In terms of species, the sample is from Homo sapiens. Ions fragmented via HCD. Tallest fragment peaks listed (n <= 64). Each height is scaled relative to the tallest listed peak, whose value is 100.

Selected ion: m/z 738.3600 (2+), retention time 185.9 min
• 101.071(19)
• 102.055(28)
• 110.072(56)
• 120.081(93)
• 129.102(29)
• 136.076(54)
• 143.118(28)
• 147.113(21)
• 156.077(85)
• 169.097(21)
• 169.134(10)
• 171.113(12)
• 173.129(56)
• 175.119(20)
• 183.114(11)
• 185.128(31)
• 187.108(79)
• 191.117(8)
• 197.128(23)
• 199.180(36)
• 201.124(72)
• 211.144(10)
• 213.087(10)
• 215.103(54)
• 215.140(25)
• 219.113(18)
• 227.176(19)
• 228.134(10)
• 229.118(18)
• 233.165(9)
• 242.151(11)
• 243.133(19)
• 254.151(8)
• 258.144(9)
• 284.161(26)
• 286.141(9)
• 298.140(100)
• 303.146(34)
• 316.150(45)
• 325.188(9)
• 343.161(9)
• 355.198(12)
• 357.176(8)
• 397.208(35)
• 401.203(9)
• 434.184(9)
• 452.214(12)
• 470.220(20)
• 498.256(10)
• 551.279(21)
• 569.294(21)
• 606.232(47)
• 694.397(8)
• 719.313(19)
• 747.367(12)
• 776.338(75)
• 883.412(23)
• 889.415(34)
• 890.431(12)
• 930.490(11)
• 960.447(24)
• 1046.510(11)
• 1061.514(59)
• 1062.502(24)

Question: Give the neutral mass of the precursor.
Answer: 1474.705 Da; that is (m/z − 1.00728) times 2.

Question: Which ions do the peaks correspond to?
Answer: 298.140 b3-H2O | 120.081 imm. F | 156.077 y1 | 187.108 a2 | 776.338 y7 | 201.124 int(VT) | 1061.514 y10 | 173.129 int(VT-CO) | 110.072 imm. H | 215.103 b2 | 606.232 y5 | 316.150 b3 | 397.208 b4-H2O | 889.415 y8 | 303.146 y2 | 185.128 int(AI) | 143.118 int(IG-CO) | 960.447 y9 | 569.294 b6-H2O | 719.313 y6 | 171.113 int(IG) | 183.114 int(VT-H2O) | 242.151 int(AIG) | 498.256 b5-H2O | 228.134 int(GIG) | 434.184 y3 | 286.141 int(IGD) | 343.161 int(GIGD)

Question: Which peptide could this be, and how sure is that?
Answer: DVTVTAIGIGDMFH [99%]

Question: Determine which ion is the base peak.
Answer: m/z: 298.140 | Ion: b3-H2O | Description: the first 3 residues (DVT), charge 1+ after loss of water